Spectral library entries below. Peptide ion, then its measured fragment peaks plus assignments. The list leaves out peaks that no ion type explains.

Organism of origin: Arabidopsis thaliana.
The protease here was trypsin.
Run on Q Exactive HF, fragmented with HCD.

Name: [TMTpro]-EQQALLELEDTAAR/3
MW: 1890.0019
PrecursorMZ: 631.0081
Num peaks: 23
101.071 354 Q immonium
102.055 278 E immonium
158.092 81 y1-NH3
175.119 409 y1
229.129 81 y2-NH3
305.214 290 tag ion
317.194 107 y3
418.241 583 y4
434.257 615 b1
533.268 318 y5
562.315 563 b2
644.300 75 y6-H2O
662.311 504 y6
690.374 500 b3
729.389 245 y13++
733.417 103 a4
761.411 999 b4
775.393 499 y7
874.495 368 b5
886.427 139 y8-H2O
904.436 505 y8
1017.517 396 y9
1130.603 129 y10
Conf.: near certain, 99%

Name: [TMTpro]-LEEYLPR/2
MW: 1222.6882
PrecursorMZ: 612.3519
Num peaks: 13
102.056 764 E immonium
112.087 218 R-NH3 immonium
136.076 912 Y immonium
158.093 390 y1-NH3
175.119 946 y1
255.146 771 y2-NH3
272.172 530 y2
305.214 984 tag ion
418.299 419 b1
547.342 265 b2
548.319 506 y4
676.381 999 b3
839.448 485 b4
Conf.: near certain, 99%